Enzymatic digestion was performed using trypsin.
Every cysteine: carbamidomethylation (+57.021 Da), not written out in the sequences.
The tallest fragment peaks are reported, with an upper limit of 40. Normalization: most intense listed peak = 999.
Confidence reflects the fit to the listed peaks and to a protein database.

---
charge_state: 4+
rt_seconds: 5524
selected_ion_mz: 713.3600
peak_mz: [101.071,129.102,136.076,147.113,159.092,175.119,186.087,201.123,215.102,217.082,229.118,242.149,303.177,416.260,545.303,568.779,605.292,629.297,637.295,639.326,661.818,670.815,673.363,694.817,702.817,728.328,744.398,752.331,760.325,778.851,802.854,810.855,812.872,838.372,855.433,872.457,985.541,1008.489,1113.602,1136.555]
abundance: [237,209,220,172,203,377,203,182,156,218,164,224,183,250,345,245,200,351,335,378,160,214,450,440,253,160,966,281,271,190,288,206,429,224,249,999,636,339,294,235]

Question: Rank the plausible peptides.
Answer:
1. IM(+15.99)IHQPSGGAQGQSTDIQIQAQEIQR (prob. 0.99)

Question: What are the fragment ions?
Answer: immonium Q = 101.07 | y1 = 175.12 | int. QG = 186.09 | int. DI-CO = 201.12 | int. TD = 217.08 | int. DI = 229.12 | int. IQ = 242.15 | y2 = 303.18 | y3 = 416.26 | y4 = 545.30 | b11^2 = 568.78 | b5 = 639.33 | y5 = 673.36 | y6 = 744.40 | b16^2 = 812.87 | y7-NH3 = 855.43 | y7 = 872.46 | y8 = 985.54 | b10 = 1008.49 | y9 = 1113.60 | b11 = 1136.56

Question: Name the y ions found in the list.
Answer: y1, y2, y3, y4, y5, y6, y7, y8 and y9.